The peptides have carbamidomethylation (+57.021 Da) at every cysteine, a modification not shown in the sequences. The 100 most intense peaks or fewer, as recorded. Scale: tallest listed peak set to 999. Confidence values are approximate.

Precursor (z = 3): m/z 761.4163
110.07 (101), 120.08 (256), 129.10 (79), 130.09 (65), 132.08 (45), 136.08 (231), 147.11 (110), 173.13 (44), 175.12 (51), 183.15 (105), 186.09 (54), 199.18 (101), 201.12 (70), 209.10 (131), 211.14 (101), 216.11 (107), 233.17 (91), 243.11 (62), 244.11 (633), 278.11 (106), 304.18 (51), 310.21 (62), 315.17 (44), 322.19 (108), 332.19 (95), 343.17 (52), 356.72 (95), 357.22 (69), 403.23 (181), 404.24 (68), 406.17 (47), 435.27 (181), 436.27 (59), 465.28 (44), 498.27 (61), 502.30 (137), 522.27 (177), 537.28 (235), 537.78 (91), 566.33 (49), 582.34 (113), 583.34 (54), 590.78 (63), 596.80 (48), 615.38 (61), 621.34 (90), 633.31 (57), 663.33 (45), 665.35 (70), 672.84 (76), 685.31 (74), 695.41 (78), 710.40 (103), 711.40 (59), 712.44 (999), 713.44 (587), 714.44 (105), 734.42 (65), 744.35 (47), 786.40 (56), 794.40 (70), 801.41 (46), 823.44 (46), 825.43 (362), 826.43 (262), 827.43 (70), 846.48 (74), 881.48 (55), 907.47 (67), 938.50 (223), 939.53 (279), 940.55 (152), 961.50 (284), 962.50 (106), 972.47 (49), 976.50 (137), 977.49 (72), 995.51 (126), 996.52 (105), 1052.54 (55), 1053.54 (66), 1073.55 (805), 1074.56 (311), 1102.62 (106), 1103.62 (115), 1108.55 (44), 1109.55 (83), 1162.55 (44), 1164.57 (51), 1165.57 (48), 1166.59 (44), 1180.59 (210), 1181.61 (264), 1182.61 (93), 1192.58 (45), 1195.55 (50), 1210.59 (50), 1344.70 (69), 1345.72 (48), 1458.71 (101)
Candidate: HALLFQDIGGQYNIPLVANAK
Posterior probability: 99%
Elemental formula: C105H164N28O29 | Precursor error: +2.3 ppm | Share of listed intensity explained: 45% | Bond coverage: 15 of 20 | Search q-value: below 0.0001 | Source protein: Embryogenesis-associated protein emb8 (KIW84_075012, A0A9D4VTU9) | Measured neutral mass: 2281.227 Da | Order not fixed by the main ion series: H1-A2, G10-Q11, Y12-I14, N19-A20
Identified fragments: 110.07 immonium H | 120.08 immonium F | 129.10 y1-18 | 130.09 y1-17 | 136.08 immonium Y | 147.11 y1 | 201.12 y2-17 | 209.10 b2 | 243.11 int. GGQ | 304.18 b3-18 | 310.21 int. PLV | 315.17 y3-17 | 322.19 b3 | 332.19 y3 | 356.72 y7^2+ | 357.22 y7^2+ isotope | 403.23 y4 | 404.24 y4 isotope | 406.17 int. QYN | 435.27 b4 | 436.27 b4 isotope | 498.27 b9^2+ | 502.30 y5 | 566.33 int. PLVANA | 582.34 b5 | 583.34 b5 isotope | 615.38 y6 | 695.41 y7-17 | 710.40 b6 | 711.40 b6 isotope | 712.44 y7 | 713.44 y7 isotope | 714.44 y7 2nd isotope | 825.43 b7 | 826.43 b7 isotope | 827.43 b7 2nd isotope | 938.50 b8 | 1102.62 y10 | 1103.62 y10 isotope
Another precursor seems to contribute: QLVASGKPDSFSGEFLVPSYR [z=3] - 175.12 y1 | 522.27 y4 | 621.34 y5 | 734.42 y6 | 881.48 y7

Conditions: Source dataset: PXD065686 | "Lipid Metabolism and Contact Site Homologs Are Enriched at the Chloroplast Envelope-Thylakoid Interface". Source species: Lathyrus oleraceus. Experimental condition: material: chloroplast membrane fraction; extract: sucrose gradient membrane fraction, in-gel tryptic digest. Proteins were cut into peptides with trypsin. Measurements were performed with Orbitrap Eclipse as the instrument.